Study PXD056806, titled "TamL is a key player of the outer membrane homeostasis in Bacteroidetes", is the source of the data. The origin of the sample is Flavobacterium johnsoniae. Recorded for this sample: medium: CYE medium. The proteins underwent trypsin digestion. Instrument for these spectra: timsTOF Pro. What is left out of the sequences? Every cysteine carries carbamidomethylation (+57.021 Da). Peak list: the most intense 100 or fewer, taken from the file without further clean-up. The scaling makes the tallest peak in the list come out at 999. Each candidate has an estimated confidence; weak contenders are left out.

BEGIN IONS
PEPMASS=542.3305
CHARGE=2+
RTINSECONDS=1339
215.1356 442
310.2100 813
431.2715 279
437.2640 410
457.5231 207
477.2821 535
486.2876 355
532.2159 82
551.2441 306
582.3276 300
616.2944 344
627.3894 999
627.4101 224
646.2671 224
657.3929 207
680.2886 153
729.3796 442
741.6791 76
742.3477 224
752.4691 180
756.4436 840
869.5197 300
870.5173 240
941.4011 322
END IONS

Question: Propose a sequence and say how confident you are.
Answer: ITIEPVQKR
ID confidence: 0.99

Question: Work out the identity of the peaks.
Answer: 431.27: y3, 627.39: y5, 756.44: y6, 869.52: y7, 215.14: b2, 477.28: y8-NH3++, 310.21: b3-H2O, 870.52: y7 13C

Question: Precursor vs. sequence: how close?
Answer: The expected m/z is 542.3297, making the error +1.5 ppm.

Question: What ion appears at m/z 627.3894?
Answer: m/z 627.3894: y5, the last 5 residues (PVQKR), charge 1+.